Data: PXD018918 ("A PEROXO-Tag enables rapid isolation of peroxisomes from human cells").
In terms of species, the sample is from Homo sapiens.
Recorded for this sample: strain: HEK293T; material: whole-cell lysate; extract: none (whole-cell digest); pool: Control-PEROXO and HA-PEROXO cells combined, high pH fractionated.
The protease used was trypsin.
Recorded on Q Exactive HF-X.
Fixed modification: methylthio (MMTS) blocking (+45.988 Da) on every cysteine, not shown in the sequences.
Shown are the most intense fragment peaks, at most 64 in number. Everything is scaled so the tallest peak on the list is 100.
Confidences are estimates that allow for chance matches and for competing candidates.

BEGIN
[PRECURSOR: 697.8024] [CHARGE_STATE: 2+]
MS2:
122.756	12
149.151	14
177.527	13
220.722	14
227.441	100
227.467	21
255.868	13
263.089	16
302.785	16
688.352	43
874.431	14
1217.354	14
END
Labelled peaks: 688.352 = y6, 874.431 = y7, 263.089 = b2
Likeliest peptide: LCEEWPVDETK (prob. 0.90)
PTMs: only the fixed ones
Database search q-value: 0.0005
Neutral mass: 1393.590 Da
Residues whose order the peaks leave open: L1-C2, P6-K11